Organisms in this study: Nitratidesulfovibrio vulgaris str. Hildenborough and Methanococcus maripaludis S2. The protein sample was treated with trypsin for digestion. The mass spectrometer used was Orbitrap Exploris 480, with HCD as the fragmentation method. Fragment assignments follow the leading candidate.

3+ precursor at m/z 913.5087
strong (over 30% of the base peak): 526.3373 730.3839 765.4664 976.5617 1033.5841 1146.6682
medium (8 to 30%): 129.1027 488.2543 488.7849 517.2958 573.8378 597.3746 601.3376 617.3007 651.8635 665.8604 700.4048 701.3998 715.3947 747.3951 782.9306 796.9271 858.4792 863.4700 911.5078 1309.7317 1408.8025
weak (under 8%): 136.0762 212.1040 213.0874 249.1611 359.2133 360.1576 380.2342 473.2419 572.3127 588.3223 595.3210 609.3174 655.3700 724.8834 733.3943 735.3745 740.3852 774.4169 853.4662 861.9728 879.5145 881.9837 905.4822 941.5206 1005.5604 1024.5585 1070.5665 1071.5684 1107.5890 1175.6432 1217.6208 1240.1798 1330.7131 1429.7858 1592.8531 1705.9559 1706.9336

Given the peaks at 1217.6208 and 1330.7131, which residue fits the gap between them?
The gap is 113.0923, which matches leucine or isoleucine (L/I), residue mass 113.0841.

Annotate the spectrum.
y5+ at 526.34, y6+ at 597.37, y8+ at 765.47, y9+ at 879.51, y10+ at 976.56, y10++ at 488.78, y11+ at 1033.58, y11++ at 517.30, y12+ at 1146.67, y12++ at 573.84, y13+ at 1309.73, y13++ at 655.37, y14+ at 1408.80, y23++ at 1240.18, b3+ at 359.21, b4+ at 488.25, b5+ at 617.30, b6+ at 730.38, b7+ at 858.48, b9+ at 1070.57, b10+ at 1217.62, b10++ at 609.32, b11+ at 1330.71, b11++ at 665.86, b12+ at 1429.79, b12++ at 715.39, b13+ at 1592.85, b13++ at 796.93, b14++ at 853.47, b15++ at 881.98, b19++ at 1071.57, y1-H2O+ at 129.10, int PN at 212.10, int PD at 213.09, int MVE at 360.16, int PGPK at 380.23, int PDFI at 473.24, int PDFIV at 572.31, int PDFIVY at 735.37, imm(Y) at 136.08

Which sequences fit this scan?
KMVEEIKPDFIVYIGPNPAAPGPKK
Assignment confidence: 99%
Next best: none